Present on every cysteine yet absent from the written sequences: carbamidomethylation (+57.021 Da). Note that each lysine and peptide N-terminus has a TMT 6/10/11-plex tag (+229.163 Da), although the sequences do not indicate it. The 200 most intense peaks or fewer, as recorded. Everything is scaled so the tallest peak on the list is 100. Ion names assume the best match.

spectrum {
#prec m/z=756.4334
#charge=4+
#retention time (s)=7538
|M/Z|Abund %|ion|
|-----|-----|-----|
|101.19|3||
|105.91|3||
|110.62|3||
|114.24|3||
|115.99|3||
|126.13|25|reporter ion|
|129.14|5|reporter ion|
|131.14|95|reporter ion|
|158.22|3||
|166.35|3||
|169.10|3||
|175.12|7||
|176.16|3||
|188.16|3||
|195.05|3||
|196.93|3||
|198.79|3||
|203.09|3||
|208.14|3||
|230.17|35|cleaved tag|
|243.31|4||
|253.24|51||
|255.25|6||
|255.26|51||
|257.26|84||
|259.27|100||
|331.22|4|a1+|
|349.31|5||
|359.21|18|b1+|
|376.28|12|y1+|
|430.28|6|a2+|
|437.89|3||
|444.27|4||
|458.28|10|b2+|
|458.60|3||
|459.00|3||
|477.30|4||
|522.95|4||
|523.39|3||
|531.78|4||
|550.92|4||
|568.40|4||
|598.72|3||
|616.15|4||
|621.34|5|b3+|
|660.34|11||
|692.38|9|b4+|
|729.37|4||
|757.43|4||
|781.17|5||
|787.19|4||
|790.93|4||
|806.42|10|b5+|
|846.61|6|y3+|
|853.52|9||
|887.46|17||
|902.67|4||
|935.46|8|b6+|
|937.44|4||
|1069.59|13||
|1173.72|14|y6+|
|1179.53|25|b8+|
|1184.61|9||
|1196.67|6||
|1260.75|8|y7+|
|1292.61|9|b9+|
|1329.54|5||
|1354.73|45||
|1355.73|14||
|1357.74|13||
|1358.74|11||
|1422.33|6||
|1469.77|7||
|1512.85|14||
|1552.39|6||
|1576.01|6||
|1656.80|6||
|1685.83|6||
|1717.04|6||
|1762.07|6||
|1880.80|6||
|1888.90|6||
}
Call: EVYANEEDLKLSPDDKLK
Probability correct: 99%
Backbone bonds with an ion: 12 of 17
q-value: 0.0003
Protein match: Microsomal glutathione S-transferase 1 (MGAL_10B030727, A0A8B6GIY6)
Location: 44-61
Observed mass: 3021.704 Da

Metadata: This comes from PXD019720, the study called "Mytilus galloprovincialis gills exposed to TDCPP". Sampled organism(s): Mytilus galloprovincialis. Protein digestion was performed with trypsin. Spectrometer: LTQ Orbitrap Elite.